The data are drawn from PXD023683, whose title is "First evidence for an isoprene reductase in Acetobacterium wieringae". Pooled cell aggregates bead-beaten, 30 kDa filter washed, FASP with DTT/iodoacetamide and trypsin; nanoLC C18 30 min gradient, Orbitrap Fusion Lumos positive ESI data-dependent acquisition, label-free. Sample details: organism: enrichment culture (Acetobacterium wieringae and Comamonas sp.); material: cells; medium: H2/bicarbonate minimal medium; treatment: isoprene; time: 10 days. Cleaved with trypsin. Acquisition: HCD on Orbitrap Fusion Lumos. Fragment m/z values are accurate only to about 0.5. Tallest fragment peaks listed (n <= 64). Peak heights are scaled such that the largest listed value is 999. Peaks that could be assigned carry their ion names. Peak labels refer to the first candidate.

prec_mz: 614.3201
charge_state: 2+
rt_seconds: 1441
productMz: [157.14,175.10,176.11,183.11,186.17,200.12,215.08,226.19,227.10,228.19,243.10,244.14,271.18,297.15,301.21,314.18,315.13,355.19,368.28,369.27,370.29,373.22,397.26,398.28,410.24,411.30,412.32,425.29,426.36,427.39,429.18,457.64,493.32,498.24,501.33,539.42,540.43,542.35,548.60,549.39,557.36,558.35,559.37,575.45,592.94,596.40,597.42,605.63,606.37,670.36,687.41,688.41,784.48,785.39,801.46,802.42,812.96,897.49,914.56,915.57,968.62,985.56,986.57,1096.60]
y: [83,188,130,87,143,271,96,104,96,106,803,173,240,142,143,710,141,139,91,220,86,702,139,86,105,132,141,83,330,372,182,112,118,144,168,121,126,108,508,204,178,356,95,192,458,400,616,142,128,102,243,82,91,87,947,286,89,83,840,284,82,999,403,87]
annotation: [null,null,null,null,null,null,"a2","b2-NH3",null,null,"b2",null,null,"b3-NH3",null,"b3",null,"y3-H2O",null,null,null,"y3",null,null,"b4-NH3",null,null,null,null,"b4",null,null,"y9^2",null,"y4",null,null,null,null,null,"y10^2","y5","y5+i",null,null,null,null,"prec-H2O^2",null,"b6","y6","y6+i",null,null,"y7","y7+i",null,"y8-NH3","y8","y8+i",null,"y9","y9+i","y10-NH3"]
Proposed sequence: [Carbamyl]-AQALNEGKPEK, strong, 85%; else something unlisted, very weak, 15%
PTMs: carbamylation on the N-terminus; Calculated monoisotopic mass: 1226.6255 Da; Precursor mass error: +0.1 ppm; Bond coverage: 8 of 10; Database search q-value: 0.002; Measured neutral mass: 1226.626 Da; Order taken from the database: P9-K11